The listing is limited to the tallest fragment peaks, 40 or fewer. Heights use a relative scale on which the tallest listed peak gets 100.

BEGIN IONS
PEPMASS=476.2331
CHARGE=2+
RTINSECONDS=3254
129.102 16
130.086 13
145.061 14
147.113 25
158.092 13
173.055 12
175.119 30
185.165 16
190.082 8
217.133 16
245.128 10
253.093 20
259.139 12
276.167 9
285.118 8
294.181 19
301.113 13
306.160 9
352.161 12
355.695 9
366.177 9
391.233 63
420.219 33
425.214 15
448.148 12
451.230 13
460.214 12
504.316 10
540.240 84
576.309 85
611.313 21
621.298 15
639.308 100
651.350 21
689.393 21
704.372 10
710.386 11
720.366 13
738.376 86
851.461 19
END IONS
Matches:
* DGQM[+15.9949]IPFK (prob. 99%)
PTMs: oxidation on M4
Chemical formula: C42H66N10O13S
Calculated mass: 950.4532 Da
Error: -1.6 ppm
Bond coverage: 6 of 7
Source protein: Remorin C-terminal domain-containing protein (AXG93_4332s1040, A0A176W2E2)
Taxon: Marchantia polymorpha
Precursor neutral mass: 950.452 Da
Fragment ions: [(129.102, "y(1)-H2O+"), (130.086, "y(1)-NH3+"), (145.061, "a(2)+"), (147.113, "y(1)+"), (173.055, "b(2)+"), (294.181, "y(2)+"), (301.113, "b(3)+"), (391.233, "y(3)+"), (448.148, "b(4)+"), (504.316, "y(4)+"), (651.350, "y(5)+")]
Looks chimeric with: SSIHDVVLVGGSTR (3+), giving y(1)+ 175.119, y(2)+ 276.167, y(4)+ 420.219, b(4)+ 425.214, b(5)+ 540.240, y(6)+ 576.309, b(6)+ 639.308, y(7)+ 689.393, b(7)+ 738.376, b(8)+ 851.461

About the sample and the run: The specimen is from Marchantia polymorpha. The protein sample was treated with trypsin for digestion. The fragmentation method was HCD, and the measurements were made on Orbitrap Exploris 480.